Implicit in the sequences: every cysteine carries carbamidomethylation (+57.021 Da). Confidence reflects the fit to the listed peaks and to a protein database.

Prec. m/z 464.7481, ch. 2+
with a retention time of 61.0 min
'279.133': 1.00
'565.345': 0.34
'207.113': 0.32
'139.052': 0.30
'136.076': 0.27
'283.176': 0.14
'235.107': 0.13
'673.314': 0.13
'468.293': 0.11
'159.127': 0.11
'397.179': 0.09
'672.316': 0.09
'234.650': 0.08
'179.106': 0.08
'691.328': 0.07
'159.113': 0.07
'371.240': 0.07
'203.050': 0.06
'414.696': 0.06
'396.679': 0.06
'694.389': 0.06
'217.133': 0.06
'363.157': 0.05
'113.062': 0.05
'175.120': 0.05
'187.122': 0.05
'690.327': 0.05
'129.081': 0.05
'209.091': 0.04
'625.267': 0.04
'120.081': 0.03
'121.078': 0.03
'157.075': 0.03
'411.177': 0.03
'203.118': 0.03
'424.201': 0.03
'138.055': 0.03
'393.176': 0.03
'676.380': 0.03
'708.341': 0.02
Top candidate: AYEPPPVR, 0.99
Modifications: none; Calculated monoisotopic mass: 927.4814 Da; Intensity explained: 36%; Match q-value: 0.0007; Protein match: Eukaryotic translation initiation factor 3 subunit A (LOC112277869, A0A2K1ICN3); Protein positions: 954-961; Organism: Physcomitrium patens
Peak labels: 565.345 y5; 207.113 a2; 136.076 imm Y; 283.176 y5++; 235.107 b2; 468.293 y4; 234.650 y4++; 371.240 y3; 694.389 y6; 175.120 y1; 676.380 y6-H2O

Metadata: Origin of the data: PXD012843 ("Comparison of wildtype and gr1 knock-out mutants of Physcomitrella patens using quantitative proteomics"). Sample source (organism): Physcomitrium patens. Experimental condition: material: protonema; treatment: high light; time: 1 h; mixed genotypes: wild type background (plastid roGFP2 sensor line) and gr1 knockout. The digest was prepared with trypsin. Precursors were fragmented using HCD; instrument: Q Exactive.